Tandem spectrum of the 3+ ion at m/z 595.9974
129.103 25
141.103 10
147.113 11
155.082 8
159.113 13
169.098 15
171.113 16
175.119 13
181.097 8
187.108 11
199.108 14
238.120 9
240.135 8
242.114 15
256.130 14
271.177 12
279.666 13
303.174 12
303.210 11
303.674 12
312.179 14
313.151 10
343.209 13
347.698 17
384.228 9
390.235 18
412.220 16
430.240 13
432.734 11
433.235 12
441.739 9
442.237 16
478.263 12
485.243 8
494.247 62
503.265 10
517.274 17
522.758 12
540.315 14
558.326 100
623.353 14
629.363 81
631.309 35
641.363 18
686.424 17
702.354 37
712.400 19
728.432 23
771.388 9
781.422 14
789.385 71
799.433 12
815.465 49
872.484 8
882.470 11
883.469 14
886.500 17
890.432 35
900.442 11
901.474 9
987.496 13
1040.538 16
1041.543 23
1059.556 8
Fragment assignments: y1 147.113, y4 390.235, y6 558.326, y6(2+) 279.666, y7 629.363, y8 728.432, y9 815.465, y10 886.500, b3 271.177, b6 540.315, b7 641.363, b8 712.400, b9 799.433, y1-18 129.103, y4-17(2+) 187.108, b7-18 623.353, b7-18(2+) 312.179, b8-18(2+) 347.698, b9-18 781.422, b10-18 882.470, b10-18(2+) 441.739, b12-18 1040.538, int AP-28 141.103, int AP 169.098, int VA 171.113, int PAS-18 238.120, int AAP 240.135, int PAS 256.130, int PASG 313.151, int PASGV 412.220
Candidate: KAAPATTASTASVAPASGVK [99%]
Modified residues: none
Error: +4.0 ppm
Matched intensity: 51%
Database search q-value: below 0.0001
Precursor neutral mass: 1784.970 Da
Order taken from the database: K1-A3, P4-T6, P15-A16, S17-V19

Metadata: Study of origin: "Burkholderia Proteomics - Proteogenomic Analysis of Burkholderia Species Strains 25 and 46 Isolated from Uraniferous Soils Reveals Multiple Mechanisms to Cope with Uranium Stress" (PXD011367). The origin of the sample is Burkholderia sp. H5.7(2011). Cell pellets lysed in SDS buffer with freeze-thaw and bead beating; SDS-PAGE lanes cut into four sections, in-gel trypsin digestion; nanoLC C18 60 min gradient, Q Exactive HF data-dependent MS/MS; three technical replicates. Experimental condition: strain: SRS-46; genome: SAMN08567954; material: cells; treatment: untreated (no uranium); dose: 0 µM uranium; time: 1 day; medium: 4 M medium with 0.04% yeast extract. Enzyme used for proteolysis: trypsin.